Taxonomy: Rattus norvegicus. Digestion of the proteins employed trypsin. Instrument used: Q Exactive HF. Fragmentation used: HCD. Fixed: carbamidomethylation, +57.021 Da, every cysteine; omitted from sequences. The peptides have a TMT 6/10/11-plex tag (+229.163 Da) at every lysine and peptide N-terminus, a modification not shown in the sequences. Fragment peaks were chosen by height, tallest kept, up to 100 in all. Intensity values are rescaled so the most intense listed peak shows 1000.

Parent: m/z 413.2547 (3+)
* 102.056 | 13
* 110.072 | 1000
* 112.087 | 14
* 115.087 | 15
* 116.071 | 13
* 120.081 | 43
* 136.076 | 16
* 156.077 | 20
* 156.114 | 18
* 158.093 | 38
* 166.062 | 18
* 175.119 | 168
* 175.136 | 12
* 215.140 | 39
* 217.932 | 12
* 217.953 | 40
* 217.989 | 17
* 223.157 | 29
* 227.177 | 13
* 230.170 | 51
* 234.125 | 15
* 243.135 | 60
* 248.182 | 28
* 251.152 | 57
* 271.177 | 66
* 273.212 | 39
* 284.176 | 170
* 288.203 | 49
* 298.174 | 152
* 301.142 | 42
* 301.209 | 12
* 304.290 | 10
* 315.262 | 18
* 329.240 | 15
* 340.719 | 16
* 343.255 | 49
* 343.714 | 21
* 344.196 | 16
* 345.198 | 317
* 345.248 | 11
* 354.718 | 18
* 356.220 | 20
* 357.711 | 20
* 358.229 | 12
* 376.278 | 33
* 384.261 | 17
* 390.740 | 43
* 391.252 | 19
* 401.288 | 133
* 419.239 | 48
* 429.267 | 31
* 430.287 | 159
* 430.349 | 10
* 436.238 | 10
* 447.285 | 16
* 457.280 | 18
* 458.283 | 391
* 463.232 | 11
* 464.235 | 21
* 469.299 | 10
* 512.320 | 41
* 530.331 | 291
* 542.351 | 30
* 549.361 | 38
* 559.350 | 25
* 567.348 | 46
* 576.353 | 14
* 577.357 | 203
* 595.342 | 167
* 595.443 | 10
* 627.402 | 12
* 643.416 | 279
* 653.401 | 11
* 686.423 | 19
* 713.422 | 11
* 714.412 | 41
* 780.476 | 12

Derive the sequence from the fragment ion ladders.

Precursor (3+) at m/z 413.2547: neutral mass 1236.742 Da.

y series read C-terminus first; origin at water plus a proton (19.018):
y1 175.119: +156.101 = R
y2 288.203: +113.084 = L/I
y3 401.288: +113.085 = L/I
y4 530.331: +129.043 = E
y5 643.416: +113.085 = L/I
y6 780.476: +137.060 = H
MH+ exceeds the last y ion by 457.27, corresponding to tentatively D + L/I, or E + V, or M + P, after taking off the terminal +229.16, order unknown

We read the b series from the N-terminus, starting from a proton (1.007):
b1 345.198: +344.191 = D with the terminal +229.16
b2 458.283: +113.085 = L/I
b3 595.342: +137.059 = H

The peptide in the match is DLHLEILR, at 1236.739 Da by calculation. Note that the steps do not separate L from I.

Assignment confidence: 99%
Fragment ions: 175.119 is y1; 288.203 is y2; 401.288 is y3; 530.331 is y4; 643.416 is y5; 780.476 is y6; 390.740 is y6(2+); 447.285 is y7(2+); 345.198 is b1; 458.283 is b2; 595.342 is b3; 298.174 is b3(2+); 354.718 is b4(2+); 419.239 is b5(2+); 158.093 is y1-NH3; 271.177 is y2-NH3; 384.261 is y3-NH3; 512.320 is y4-H2O; 430.287 is a2; 567.348 is a3; 215.140 is LE-CO internal; 223.157 is LH-CO internal; 227.177 is IL internal; 243.135 is LE internal; 251.152 is LH internal; 356.220 is LEI internal; 102.056 is imm. E; 110.072 is imm. H; 112.087 is imm. R-NH3; 230.170 is tag ion